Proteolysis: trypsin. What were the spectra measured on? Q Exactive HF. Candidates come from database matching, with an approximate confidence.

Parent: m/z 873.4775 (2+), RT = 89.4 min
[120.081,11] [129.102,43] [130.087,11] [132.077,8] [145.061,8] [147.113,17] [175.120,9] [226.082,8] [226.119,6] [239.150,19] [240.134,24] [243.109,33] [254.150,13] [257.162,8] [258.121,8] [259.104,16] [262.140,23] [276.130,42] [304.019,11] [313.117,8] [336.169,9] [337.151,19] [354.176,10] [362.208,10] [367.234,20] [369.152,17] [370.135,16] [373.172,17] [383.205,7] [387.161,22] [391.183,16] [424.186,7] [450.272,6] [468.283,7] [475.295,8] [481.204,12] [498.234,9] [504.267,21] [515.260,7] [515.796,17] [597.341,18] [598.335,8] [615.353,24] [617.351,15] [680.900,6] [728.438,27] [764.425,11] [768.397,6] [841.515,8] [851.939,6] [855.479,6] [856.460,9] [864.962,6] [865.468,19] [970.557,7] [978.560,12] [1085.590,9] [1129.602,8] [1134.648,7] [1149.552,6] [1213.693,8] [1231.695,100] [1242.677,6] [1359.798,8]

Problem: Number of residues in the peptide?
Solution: A total of 16 residues.

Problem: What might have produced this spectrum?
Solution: GSNQKPGVITFIIEDK 99%

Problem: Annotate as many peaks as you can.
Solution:
imm(F) 120.081
y1-H2O 129.102
y1-NH3 130.087
b2 145.061
y1 147.113
internal-NQ 243.109
internal-PGV 254.150
internal-QK 257.162
b3 259.104
y2 262.140
internal-ITF 362.208
internal-PGVI 367.234
b4-H2O 369.152
b4-NH3 370.135
y3-H2O 373.172
b4 387.161
y3 391.183
internal-PGVIT 468.283
internal-ITFI 475.295
b5-NH3 498.234
y4 504.267
b5 515.260
internal-PGVITF 615.353
y5 617.351
y6 764.425
b8 768.397
prec-NH3^2 864.962
y7 865.468
y8 978.560
b11 1129.602
y10 1134.648
y11-H2O 1213.693
y11 1231.695
b12 1242.677
y12 1359.798

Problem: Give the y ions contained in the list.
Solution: y1, y2, y3, y4, y5, y6, y7, y8, y10, y11 and y12.

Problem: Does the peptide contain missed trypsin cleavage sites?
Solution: No missed cleavages.

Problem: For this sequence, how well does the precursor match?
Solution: Theoretical m/z 873.4753; mass error +2.6 ppm.